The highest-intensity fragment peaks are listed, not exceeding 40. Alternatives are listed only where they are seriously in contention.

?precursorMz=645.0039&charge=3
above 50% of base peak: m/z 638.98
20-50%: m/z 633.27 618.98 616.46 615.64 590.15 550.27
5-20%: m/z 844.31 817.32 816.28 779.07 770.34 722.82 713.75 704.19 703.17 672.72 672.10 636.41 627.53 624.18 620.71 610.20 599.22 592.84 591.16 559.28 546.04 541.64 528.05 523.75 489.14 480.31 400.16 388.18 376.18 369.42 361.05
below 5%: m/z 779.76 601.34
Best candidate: (+229.16)-GFHSGEDSALITTAAAR (prob. 99%)
Modified residues: a TMT 6/10/11-plex tag on the N-terminus
Calculated monoisotopic mass: 1931.9904 Da
Share of listed intensity explained: 52%
Protein match: Dystonin (Dst, Q91ZU6)
Position in protein: 7284-7300
Organism: Mus musculus
Explained peaks:
* 388.18 = y4
* 489.14 = y5
* 590.15 = y6
* 703.17 = y7
* 480.31 = b7^2
* 523.75 = b8^2
* 559.28 = b9^2
* 615.64 = b10^2
* 672.10 = b11^2
* 722.82 = b12^2
* 550.27 = b9-H2O^2
* 638.98 = parent-H2O^3
* 591.16 = y6 M+1
* 704.19 = y7 M+1

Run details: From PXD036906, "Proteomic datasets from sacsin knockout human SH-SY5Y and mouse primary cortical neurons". The sample was obtained from Mus musculus. Proteolysis was carried out with trypsin. The peptide ions were fragmented by CID. Low-resolution MS/MS; allow 0.5 m/z on fragment masses.